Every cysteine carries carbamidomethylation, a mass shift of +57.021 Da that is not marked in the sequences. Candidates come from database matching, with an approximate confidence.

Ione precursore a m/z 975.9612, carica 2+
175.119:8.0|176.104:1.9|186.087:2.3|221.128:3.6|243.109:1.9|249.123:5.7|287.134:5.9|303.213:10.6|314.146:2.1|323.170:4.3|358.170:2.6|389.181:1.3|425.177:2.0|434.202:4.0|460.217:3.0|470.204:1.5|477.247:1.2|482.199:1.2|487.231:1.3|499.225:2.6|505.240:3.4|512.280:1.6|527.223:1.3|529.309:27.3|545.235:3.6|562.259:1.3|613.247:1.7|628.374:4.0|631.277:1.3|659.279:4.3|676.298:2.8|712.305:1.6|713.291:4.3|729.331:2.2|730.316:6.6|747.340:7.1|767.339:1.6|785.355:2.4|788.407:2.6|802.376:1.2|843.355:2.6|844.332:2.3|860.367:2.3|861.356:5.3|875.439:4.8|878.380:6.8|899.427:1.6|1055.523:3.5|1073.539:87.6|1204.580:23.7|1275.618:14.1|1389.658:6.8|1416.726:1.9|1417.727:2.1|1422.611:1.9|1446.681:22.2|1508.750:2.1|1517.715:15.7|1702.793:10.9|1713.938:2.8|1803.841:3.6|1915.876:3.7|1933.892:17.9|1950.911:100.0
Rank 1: FTGQAGNAMPTSCVPEKR [confident]
Mods: only the fixed ones | Monoisotopic mass: 1949.9088 Da | Protein match: UMOD/GP2/OIT3-like D8C domain-containing protein (NEMVEDRAFT_v1g239786, A7RPI5) | Taxon: Nematostella vectensis | Observed mass: 1949.908 Da
Fragment assignments: 175.119 [y1]; 186.087 [GQ internal]; 221.128 [a2]; 243.109 [AGN internal]; 249.123 [b2]; 287.134 [TGQ internal]; 303.213 [y2]; 314.146 [GQAG internal]; 358.170 [TGQA internal]; 434.202 [b4]; 477.247 [a5]; 487.231 [b5-H2O]; 505.240 [b5]; 512.280 [y4-NH3]; 529.309 [y4]; 545.235 [b6-NH3]; 562.259 [b6]; 628.374 [y5]; 659.279 [b7-NH3]; 676.298 [b7]; 729.331 [b8-H2O]; 730.316 [b8-NH3]; 747.340 [b8]; 788.407 [y6]; 860.367 [b9-H2O]; 861.356 [b9-NH3]; 875.439 [y7]; 878.380 [b9]; 1055.523 [y9-H2O]; 1073.539 [y9]; 1204.580 [y10]; 1275.618 [y11]; 1389.658 [y12]; 1422.611 [b14]; 1446.681 [y13]; 1517.715 [y14]; 1702.793 [y16]; 1803.841 [y17]; 1950.911 [p]

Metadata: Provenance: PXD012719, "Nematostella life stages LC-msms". Material from Nematostella vectensis was analysed. Proteolytic enzyme: trypsin. What were the spectra measured on? Q Exactive. Processing: isotope clusters collapsed and converted to charge 1; other peaks left as measured.